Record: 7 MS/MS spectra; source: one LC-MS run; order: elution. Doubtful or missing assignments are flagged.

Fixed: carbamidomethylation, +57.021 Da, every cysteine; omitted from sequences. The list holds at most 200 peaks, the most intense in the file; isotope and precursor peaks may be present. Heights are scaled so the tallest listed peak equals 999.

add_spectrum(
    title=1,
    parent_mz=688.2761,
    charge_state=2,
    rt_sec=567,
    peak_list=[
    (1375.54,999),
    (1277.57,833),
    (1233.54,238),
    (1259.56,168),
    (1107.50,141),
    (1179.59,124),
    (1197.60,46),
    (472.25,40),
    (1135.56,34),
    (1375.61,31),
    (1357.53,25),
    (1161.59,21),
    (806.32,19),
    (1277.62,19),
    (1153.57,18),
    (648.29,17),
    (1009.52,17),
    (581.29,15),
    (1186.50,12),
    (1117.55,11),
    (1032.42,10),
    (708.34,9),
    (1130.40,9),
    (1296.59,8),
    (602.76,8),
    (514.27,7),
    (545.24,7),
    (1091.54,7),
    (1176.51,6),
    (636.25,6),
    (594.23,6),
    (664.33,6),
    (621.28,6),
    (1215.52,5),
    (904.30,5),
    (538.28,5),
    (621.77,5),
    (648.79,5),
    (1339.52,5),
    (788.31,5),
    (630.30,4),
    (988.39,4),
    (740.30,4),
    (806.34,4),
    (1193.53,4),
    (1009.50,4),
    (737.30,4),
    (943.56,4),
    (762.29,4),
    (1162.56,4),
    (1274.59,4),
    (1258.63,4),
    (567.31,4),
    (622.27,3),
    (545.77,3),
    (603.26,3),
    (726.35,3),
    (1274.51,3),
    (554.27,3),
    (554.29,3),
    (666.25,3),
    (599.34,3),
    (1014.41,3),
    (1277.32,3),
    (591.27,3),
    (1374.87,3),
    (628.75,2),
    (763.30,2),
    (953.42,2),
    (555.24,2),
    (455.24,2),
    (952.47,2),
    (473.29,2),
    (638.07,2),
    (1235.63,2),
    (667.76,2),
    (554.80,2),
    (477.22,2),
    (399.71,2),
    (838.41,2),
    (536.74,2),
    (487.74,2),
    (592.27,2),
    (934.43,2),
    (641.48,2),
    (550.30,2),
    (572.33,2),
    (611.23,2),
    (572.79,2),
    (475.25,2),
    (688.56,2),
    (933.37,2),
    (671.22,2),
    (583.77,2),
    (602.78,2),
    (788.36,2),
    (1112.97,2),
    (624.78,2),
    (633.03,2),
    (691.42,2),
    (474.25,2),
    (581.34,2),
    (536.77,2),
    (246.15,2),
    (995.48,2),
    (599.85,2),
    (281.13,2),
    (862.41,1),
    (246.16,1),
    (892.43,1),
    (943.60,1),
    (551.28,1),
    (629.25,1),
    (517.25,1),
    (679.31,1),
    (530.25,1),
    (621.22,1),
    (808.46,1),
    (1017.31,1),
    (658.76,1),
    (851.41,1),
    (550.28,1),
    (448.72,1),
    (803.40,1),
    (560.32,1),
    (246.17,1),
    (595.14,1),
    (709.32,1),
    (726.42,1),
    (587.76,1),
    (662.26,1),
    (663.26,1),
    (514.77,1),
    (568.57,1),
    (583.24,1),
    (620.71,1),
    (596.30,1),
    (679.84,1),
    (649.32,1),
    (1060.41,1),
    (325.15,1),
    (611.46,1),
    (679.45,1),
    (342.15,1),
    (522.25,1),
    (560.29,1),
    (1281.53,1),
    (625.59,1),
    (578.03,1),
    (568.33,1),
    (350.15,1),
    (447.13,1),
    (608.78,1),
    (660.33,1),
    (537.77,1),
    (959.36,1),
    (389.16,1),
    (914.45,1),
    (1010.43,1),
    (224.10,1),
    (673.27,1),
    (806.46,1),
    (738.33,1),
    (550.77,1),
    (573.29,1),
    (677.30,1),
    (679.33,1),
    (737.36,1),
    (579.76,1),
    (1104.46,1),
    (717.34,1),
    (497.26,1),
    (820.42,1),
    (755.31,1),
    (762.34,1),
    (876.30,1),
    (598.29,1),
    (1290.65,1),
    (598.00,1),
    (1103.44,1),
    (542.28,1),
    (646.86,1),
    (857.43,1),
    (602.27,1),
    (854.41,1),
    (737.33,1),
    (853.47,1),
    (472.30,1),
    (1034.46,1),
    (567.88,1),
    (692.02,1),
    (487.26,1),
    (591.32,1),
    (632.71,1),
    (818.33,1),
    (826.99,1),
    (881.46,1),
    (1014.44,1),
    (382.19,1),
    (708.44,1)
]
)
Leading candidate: TS[Phospho]PGGRTS[Phospho]PEAR
Match confidence: tentative, 50%
Peak assignments: 246.15 y2 | 325.15 b4-H3PO4 | 399.71 y7-H3PO4(2+) | 472.25 y4 | 477.22 y8(2+) | 538.28 b6-H3PO4 | 545.24 y10-H2O(2+) | 628.75 y11-H2O(2+) | 629.25 y11-NH3(2+) | 636.25 b6 | 737.30 b7 | 740.30 y6 | 806.32 b8-H3PO4 | 876.30 a8 | 904.30 b8 | 953.42 y8 | 1009.52 y10-H3PO4 | 1010.43 y9 | 1032.42 b10-H3PO4 | 1103.44 b11-H3PO4 | 1107.50 y10 | 1130.40 b10 | 1176.51 y11-H3PO4 | 1274.51 y11 | 1375.54 prec

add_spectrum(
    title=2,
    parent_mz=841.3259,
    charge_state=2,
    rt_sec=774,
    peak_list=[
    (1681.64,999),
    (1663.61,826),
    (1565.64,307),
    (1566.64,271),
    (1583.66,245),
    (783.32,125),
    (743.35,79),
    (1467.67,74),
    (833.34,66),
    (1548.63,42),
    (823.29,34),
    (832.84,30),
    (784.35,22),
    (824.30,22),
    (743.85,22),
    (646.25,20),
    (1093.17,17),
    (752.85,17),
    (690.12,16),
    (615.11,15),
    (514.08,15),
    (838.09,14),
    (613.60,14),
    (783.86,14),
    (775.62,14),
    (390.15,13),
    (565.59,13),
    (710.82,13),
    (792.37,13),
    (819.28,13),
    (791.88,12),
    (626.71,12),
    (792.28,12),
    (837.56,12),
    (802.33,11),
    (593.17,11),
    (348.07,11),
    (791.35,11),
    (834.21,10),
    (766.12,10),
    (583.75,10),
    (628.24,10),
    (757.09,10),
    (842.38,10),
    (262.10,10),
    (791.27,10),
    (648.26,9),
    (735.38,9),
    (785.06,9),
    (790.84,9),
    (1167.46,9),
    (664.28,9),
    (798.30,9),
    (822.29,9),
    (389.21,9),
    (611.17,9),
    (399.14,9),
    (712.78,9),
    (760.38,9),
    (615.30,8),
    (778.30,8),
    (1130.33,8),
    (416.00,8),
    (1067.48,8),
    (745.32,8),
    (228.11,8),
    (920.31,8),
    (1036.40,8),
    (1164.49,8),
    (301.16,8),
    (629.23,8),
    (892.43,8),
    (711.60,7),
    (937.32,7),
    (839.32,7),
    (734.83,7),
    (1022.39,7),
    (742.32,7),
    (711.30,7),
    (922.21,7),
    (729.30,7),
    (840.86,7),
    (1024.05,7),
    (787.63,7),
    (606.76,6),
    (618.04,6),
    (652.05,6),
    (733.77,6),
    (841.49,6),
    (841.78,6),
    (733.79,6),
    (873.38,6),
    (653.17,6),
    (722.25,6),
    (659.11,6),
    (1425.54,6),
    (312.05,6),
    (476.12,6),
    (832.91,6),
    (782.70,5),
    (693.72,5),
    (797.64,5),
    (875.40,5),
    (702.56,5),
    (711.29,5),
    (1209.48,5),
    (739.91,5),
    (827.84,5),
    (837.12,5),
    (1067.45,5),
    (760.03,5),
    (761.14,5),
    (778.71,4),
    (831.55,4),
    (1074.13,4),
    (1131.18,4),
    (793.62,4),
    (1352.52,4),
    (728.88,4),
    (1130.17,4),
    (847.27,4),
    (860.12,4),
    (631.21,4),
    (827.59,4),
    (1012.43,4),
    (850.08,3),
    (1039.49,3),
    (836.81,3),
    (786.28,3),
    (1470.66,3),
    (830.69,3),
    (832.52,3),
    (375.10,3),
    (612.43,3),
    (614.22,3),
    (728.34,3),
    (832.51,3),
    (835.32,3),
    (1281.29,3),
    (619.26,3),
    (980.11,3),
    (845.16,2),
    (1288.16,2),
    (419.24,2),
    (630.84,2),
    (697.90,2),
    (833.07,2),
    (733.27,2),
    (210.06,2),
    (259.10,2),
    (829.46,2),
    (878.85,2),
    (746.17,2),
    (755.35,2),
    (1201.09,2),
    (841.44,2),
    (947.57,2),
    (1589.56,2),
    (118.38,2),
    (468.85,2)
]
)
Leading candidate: QEMQEVQS[Phospho]SRS[Phospho]GR
Match confidence: speculative, 20%
Other possibilities: QEMQEVQSS[Phospho]RS[Phospho]GR [speculative, 20%]; QEMQEVQS[Phospho]S[Phospho]RSGR [speculative, 15%]
The site of the modification is ambiguous.
Peak assignments, taking the likeliest candidate: 301.16 y3-H3PO4 | 399.14 y3 | 628.24 b5-H2O | 629.23 b5-NH3 | 646.25 b5 | 711.30 y6-H3PO4 | 712.78 y11(2+) | 745.32 b6 | 791.27 y6-H2O | 873.38 b7 | 920.31 y7-NH3 | 937.32 y7 | 1036.40 y8 | 1067.45 y9-H3PO4 | 1352.52 b11-H3PO4 | 1681.64 prec

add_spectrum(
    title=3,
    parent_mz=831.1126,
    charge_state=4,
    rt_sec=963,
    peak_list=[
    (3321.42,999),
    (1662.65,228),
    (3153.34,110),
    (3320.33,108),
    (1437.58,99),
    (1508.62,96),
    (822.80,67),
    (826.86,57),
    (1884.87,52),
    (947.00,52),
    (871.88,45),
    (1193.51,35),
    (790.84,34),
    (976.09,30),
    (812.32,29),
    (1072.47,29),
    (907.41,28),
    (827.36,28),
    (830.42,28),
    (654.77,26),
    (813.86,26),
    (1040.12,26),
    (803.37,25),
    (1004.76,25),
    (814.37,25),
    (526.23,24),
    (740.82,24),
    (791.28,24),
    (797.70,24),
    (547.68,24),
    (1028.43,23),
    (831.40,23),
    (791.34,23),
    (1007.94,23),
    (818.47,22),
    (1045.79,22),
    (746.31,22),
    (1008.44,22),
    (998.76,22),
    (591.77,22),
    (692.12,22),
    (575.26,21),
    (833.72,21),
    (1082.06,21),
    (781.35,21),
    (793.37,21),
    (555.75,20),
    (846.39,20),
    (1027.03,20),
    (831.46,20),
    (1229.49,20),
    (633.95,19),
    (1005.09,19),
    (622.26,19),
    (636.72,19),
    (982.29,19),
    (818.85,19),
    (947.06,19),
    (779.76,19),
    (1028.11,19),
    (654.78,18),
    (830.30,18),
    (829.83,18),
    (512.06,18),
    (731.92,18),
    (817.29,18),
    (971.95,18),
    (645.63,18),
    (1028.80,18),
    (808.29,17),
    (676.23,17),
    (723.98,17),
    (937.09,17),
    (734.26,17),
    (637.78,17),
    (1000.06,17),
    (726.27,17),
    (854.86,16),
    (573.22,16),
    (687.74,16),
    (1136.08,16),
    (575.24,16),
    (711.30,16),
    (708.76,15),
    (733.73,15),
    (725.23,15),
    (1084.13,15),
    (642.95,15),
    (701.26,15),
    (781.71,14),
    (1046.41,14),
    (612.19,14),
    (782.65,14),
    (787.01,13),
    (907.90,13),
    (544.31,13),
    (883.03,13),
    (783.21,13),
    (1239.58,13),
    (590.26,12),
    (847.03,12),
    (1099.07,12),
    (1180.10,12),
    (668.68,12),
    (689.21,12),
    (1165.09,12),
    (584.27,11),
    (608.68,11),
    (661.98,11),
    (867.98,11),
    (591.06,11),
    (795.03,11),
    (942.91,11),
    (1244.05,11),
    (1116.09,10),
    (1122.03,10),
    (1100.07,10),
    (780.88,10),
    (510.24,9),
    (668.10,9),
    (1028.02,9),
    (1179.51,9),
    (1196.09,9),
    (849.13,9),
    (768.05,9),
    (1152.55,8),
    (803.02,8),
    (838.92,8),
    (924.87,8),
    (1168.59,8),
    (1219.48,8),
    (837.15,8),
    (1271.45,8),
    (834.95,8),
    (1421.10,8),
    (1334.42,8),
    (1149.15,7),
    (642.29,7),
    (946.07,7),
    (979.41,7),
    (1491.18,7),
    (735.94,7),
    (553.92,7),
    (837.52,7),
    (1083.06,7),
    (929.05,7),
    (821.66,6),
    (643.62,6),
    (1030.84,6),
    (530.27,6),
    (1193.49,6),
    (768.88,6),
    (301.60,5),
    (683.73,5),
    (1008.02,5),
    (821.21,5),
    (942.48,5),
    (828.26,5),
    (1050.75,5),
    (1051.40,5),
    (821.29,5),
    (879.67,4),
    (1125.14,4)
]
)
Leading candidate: APAASEGNHTDGAEEAAGSCAQAPSHS[Phospho]PPNKPK
Match confidence: fair, 80%
Other possibilities: APAASEGNHTDGAEEAAGSCAQAPS[Phospho]HSPPNKPK [speculative, 10%]
The site of the modification is ambiguous.
Peak assignments, taking the likeliest candidate: 526.23 b11(2+) | 584.27 b7 | 590.26 b13(2+) | 654.77 b14(2+) | 746.31 b16-NH3(2+) | 818.85 b18(2+) | 826.86 prec-NH3(4+) | 871.88 y16(2+) | 907.41 y17(2+) | 942.91 y18(2+) | 946.07 b29(3+) | 1028.11 y30(3+) | 1084.13 y32(3+) | 1179.51 b13 | 1193.51 y23(2+) | 1229.49 b26-NH3(2+) | 1239.58 y11 | 1244.05 y24(2+) | 1437.58 b15 | 1508.62 b16 | 1884.87 y18 | 3153.34 y31 | 3321.42 prec

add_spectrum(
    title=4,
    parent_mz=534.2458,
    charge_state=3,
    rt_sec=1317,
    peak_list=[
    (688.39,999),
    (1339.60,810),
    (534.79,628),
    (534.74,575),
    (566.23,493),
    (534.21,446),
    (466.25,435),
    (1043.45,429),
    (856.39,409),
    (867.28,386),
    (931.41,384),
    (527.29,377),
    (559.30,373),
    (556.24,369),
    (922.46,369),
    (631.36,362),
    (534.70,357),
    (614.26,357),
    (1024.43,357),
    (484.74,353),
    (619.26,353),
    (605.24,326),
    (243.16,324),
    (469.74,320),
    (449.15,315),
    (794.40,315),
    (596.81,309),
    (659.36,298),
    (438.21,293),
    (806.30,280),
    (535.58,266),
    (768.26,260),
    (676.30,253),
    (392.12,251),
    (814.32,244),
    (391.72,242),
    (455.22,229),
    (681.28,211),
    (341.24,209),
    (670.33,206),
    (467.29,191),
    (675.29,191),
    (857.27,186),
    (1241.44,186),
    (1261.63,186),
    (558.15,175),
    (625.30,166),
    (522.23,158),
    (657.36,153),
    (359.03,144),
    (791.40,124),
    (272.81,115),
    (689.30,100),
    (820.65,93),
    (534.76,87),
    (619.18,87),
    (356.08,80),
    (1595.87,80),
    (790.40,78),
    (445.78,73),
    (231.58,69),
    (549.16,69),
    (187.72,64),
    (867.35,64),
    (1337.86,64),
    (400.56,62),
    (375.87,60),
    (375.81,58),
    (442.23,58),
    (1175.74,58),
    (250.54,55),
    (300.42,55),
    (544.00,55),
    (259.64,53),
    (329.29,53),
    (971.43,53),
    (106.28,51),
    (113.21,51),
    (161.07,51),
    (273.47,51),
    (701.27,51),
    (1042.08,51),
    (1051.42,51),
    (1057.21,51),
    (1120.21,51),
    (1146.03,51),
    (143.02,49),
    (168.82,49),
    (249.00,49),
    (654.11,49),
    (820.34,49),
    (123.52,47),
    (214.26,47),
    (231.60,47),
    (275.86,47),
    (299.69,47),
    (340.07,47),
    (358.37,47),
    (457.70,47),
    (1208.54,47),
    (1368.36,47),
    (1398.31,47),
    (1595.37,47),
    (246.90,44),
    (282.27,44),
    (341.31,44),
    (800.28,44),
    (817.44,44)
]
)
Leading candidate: KNPDSQY[Phospho]GELIEK
Match confidence: fair, 75%
Peak assignments: 438.21 b4-NH3 | 455.22 b4 | 457.70 y7-NH3(2+) | 631.36 y5 | 670.33 b6 | 688.39 y6 | 931.41 y7

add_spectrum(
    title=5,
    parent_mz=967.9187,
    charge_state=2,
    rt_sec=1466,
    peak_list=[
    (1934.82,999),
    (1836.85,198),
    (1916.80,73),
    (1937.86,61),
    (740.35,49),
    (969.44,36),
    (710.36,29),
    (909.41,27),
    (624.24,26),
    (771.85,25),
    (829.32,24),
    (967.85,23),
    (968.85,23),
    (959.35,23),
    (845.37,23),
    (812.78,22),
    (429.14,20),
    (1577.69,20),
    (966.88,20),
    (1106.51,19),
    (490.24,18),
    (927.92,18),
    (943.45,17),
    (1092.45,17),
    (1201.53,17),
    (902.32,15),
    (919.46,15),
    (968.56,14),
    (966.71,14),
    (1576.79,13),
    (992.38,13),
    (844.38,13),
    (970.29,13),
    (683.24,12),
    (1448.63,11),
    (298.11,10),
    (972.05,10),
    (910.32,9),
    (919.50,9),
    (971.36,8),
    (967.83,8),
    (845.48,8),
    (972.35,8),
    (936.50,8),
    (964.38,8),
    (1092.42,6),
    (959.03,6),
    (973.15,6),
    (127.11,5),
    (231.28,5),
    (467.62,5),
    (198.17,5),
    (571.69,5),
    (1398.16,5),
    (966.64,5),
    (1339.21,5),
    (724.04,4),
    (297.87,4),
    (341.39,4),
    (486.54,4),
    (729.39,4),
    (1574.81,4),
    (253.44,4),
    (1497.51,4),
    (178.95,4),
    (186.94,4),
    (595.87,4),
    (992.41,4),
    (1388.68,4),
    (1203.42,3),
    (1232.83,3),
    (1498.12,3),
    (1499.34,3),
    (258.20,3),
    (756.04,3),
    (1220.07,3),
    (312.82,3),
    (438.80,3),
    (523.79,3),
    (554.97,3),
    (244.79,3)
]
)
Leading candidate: TEQPDEEYVSSKLS[Phospho]DK
Match confidence: fair, 65%
Other possibilities: TEQPDEEYVS[Phospho]SKLSDK [speculative, 15%]; TEQPDEEYVSS[Phospho]KLSDK [speculative, 10%]
The site of the modification is ambiguous.
Peak assignments, taking the likeliest candidate: 429.14 y3 | 683.24 b6-NH3 | 829.32 b7 | 844.38 y7 | 845.48 y8-H3PO4 | 943.45 y8 | 964.38 a8 | 992.38 b8 | 1106.51 y9 | 1934.82 prec

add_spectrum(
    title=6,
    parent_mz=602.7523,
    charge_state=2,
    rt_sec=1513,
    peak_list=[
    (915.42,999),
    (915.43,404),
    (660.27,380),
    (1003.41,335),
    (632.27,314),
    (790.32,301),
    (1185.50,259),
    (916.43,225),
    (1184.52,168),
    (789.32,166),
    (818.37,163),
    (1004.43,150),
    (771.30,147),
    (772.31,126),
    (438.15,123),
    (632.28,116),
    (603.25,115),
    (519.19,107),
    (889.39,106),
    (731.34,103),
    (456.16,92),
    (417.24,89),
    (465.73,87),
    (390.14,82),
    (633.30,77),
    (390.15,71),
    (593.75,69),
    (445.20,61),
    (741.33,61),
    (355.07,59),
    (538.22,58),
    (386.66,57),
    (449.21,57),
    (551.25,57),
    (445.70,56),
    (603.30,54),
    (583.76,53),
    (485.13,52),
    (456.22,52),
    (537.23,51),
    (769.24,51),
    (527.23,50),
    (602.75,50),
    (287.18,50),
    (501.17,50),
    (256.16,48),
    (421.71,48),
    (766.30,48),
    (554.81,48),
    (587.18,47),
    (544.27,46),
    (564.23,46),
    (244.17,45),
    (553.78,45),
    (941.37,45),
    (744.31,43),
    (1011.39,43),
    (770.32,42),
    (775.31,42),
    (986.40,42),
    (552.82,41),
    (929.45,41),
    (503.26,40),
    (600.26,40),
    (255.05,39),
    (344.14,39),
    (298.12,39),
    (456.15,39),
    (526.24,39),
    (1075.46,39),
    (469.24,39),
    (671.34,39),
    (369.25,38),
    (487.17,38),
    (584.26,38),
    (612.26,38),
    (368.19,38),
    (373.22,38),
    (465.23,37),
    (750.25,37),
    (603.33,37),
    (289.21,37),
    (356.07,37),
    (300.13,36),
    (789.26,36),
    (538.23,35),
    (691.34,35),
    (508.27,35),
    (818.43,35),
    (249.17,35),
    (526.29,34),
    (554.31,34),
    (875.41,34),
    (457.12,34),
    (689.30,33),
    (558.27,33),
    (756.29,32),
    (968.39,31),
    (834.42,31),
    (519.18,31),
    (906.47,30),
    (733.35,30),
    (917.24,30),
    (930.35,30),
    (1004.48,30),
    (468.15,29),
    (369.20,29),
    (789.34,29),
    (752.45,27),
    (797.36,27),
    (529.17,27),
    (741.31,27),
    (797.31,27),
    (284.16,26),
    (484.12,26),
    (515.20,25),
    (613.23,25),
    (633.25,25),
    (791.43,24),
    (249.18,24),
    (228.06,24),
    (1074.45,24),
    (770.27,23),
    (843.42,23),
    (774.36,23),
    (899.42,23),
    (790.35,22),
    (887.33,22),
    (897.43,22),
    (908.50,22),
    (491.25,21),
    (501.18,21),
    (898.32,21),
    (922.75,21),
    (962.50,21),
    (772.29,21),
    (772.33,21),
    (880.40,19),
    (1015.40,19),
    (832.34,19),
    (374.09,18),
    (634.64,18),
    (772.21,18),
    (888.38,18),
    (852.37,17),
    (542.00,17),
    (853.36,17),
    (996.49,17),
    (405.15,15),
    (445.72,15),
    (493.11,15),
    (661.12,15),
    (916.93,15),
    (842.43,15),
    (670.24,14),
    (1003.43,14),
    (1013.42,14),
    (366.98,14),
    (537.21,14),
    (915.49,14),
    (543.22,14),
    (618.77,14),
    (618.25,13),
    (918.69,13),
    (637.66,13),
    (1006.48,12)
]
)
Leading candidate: ECPSVLEY[Phospho]K
Match confidence: firm, 99%
Formula: C49H78N11O20PS
Error: +1.5 ppm
Matched intensity: 25%
Cleavages seen: 7 of 8
Peak assignments: 284.16 internal-PSV | 390.15 y2 | 449.21 y7-H2O(2+) | 456.16 b4-H2O | 501.17 y3-H2O | 519.19 y3 | 526.29 internal-PSVLE | 538.22 y8(2+) | 593.75 prec-H2O(2+) | 602.75 prec(2+) | 632.27 y4 | 731.34 y5 | 797.36 b7-H2O | 818.37 y6 | 915.42 y7 | 916.43 y7+i | 1075.46 y8

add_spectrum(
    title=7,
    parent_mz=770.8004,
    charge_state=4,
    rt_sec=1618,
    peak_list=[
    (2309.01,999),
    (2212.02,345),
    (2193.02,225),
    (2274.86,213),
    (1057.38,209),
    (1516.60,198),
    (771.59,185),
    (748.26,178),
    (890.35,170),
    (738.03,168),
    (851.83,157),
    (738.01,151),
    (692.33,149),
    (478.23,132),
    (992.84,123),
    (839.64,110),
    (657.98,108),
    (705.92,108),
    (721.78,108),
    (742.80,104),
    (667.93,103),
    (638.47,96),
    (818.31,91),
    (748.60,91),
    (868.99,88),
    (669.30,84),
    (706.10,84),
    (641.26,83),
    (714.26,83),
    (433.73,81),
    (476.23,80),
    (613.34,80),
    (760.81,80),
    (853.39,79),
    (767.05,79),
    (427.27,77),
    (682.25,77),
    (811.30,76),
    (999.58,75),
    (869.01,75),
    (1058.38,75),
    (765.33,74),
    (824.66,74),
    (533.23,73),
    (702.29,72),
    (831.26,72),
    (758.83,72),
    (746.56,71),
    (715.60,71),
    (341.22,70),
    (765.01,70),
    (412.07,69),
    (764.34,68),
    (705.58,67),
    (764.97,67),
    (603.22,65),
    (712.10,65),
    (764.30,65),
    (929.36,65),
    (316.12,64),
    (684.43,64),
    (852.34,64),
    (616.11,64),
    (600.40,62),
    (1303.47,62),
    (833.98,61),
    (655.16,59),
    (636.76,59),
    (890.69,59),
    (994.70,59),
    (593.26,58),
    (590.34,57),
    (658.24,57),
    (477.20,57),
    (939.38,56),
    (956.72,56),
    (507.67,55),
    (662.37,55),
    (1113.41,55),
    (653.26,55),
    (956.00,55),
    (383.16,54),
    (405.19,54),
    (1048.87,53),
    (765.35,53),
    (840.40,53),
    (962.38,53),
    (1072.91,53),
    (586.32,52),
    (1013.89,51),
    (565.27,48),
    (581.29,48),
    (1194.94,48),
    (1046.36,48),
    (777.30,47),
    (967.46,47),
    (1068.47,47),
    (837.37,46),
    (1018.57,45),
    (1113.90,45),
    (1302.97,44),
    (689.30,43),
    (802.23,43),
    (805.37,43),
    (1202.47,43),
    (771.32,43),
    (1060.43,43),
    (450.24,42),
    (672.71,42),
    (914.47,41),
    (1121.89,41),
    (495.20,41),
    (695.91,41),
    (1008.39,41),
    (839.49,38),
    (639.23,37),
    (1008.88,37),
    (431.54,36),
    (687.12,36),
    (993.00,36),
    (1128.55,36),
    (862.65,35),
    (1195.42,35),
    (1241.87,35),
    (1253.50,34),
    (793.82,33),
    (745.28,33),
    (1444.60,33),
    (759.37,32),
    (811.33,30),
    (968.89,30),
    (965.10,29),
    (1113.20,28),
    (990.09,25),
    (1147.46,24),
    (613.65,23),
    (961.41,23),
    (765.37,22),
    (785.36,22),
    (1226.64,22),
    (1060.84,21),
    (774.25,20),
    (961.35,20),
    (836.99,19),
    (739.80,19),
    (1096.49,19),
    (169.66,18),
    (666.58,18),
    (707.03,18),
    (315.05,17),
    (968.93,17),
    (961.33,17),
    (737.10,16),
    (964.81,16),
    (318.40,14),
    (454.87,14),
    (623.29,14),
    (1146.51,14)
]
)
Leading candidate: VVDYSQFQES[Phospho]DDADEDY[Phospho]GRDSGPPTK
Match confidence: good, 90%
Formula: C123H180N32O57P2
Error: +2.6 ppm
Matched intensity: 13%
Cleavages seen: 10 of 25
Peak assignments: 586.32 y6 | 636.76 y11(2+) | 692.33 b6 | 839.64 y21(3+) | 851.83 y15(2+) | 852.34 y15(2+)+i | 914.47 y9 | 961.35 y24(3+) | 967.46 b8 | 992.84 y17(2+) | 1008.39 y18-H3PO4(2+) | 1008.88 y18-H3PO4(2+)+i | 1048.87 y18-NH3(2+) | 1057.38 y18(2+) | 1096.49 b9 | 1194.94 y20(2+) | 1253.50 y22-H3PO4(2+) | 1516.60 y13

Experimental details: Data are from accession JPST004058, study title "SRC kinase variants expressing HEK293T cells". The sample analysed here came from Homo sapiens. Sample details: strain: HEK293T; material: cell lysate; extract: TiO2 phosphopeptide enrichment. Protein digestion was performed with trypsin.